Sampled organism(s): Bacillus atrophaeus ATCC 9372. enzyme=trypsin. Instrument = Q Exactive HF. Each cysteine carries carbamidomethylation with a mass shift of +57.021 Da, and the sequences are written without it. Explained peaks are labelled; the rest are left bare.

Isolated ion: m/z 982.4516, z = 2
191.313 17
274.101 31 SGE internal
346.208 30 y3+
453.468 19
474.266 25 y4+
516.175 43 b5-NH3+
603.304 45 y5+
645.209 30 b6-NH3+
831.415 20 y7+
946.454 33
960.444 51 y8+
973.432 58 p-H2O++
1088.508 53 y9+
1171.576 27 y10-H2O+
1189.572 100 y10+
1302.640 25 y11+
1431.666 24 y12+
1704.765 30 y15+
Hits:
  QMSGEEITQEEVEQAQK (99%)
Mods: none; Formula: C79H130N22O34S; Calculated monoisotopic mass: 1962.8841 Da; Precursor mass error: +2.3 ppm; Matched intensity: 89%; Protein: UPF0342 protein BATR1942_02520 (BATR1942_02520, A0ABM5LU63); Location: 56-72; Species: Bacillus atrophaeus; Observed mass: 1962.889 Da